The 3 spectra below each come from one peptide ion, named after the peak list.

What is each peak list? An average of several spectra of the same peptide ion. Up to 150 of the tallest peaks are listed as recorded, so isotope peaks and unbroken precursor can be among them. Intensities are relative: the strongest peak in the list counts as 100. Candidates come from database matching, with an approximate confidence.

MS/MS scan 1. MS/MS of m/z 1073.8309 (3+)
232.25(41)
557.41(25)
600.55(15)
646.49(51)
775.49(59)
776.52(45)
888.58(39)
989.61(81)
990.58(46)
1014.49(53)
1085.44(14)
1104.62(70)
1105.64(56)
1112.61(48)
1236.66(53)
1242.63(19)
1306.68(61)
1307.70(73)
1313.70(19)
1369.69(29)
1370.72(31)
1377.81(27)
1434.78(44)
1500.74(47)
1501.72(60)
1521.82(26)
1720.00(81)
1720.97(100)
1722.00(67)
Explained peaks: 232.25 (y2), 646.49 (y6), 775.49 (y7), 888.58 (y8), 989.61 (y9), 990.58 (y9 isotope), 1104.62 (y10), 1105.64 (y10 isotope), 1112.61 (b12), 1306.68 (y12), 1369.69 (b15), 1370.72 (b15 isotope), 1377.81 (y13), 1434.78 (y14), 1500.74 (b16), 1521.82 (y15), 1720.00 (y17), 1720.97 (y17 isotope)
Best candidate: SEDGPKGDGVAVEAGMPTSGAAMDTIETALEGR (strong, 90%)
Explained intensity: 68%

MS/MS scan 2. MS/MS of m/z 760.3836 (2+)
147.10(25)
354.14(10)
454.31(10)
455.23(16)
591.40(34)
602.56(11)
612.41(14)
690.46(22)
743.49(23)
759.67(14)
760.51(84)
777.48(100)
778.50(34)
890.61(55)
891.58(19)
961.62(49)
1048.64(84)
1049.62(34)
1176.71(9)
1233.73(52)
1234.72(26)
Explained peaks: 147.10 (y1), 454.31 (b5-H2O), 455.23 (b5-NH3), 591.40 (y5), 612.41 (b7-H2O), 690.46 (y6), 743.49 (b8), 777.48 (y7), 778.50 (y7 isotope), 890.61 (y8), 891.58 (y8 isotope), 961.62 (y9), 1048.64 (y10), 1049.62 (y10 isotope), 1176.71 (y11), 1233.73 (y12), 1234.72 (y12 isotope)
Best candidate: TGQGQSAISVDDTLK (very strong, 99%)
Explained intensity: 84%

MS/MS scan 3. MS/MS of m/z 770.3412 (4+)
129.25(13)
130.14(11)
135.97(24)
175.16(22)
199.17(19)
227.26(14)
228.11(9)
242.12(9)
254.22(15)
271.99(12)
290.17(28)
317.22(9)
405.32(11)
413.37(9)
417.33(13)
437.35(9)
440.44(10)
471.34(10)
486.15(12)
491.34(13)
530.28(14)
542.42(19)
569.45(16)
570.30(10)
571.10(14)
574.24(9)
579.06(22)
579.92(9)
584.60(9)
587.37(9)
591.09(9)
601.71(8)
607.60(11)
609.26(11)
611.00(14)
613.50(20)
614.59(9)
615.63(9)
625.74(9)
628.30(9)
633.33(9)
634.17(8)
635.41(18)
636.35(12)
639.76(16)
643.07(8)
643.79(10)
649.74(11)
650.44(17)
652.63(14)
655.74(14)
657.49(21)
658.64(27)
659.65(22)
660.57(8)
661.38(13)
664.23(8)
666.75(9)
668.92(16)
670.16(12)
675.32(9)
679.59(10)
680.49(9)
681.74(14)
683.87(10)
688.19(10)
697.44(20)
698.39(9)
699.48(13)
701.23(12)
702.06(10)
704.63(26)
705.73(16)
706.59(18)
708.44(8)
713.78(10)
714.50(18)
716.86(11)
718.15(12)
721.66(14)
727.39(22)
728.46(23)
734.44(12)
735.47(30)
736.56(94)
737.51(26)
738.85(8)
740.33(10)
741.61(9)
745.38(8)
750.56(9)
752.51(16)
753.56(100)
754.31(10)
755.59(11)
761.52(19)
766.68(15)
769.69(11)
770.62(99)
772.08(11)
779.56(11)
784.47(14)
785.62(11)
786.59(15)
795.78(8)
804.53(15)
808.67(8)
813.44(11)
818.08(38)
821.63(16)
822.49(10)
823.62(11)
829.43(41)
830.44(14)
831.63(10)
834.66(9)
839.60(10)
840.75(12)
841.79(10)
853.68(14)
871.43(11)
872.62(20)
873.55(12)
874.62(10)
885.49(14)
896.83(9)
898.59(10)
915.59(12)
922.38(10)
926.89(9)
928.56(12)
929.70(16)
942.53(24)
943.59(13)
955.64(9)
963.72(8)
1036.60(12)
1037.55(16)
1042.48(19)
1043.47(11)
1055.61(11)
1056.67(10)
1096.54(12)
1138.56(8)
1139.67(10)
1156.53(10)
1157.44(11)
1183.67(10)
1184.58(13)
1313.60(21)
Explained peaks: 129.25 (a1), 175.16 (y1), 254.22 (b2), 290.17 (y2), 405.32 (y3), 440.44 (b3), 542.42 (y4), 569.45 (b4), 657.49 (y5), 697.44 (b5), 698.39 (b5 isotope), 728.46 (y6), 736.56 (y13++), 784.47 (b6), 804.53 (b13++), 818.08 (y14++), 829.43 (y7), 830.44 (y7 isotope), 871.43 (b7), 928.56 (b8), 942.53 (y8), 943.59 (y8 isotope), 1042.48 (b9), 1043.47 (b9 isotope), 1055.61 (y9), 1156.53 (b10)
Best candidate: RPWEQSSGNNC(cam)QYPATM(ox)LLTADHDDR (very strong, 99%)
Explained intensity: 24%

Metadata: The sample was prepared from Zea mays. Fragmentation by HCD. MS2 resolution: low (0.5 m/z tolerance).